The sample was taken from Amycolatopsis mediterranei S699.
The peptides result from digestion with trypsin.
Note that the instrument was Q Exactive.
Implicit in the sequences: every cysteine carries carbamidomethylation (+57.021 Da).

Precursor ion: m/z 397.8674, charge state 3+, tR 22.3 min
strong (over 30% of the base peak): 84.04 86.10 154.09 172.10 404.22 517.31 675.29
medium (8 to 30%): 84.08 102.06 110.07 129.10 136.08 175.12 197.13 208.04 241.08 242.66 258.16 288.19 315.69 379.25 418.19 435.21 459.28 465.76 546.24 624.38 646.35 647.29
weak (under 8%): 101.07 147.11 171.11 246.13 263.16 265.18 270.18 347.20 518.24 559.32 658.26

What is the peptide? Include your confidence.
RTCQELGATR
Match confidence: high, 99%

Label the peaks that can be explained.
84.04,imm E-H2O
86.10,imm L/I
101.07,imm Q
102.06,imm E
171.11,internal-LG
175.12,y1
258.16,b2
347.20,y3
404.22,y4
418.19,b3
517.31,y5
518.24,y9++
546.24,b4
646.35,y6
647.29,a5
658.26,b5-NH3
675.29,b5

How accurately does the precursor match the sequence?
By calculation the m/z is 397.8681, which means an error of -1.9 ppm.

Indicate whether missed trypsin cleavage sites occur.
Missed cleavages: 1; C-terminal to R1.

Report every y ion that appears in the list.
y1, y3, y4, y5, y6 and y9.

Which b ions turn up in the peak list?
b2, b3, b4 and b5.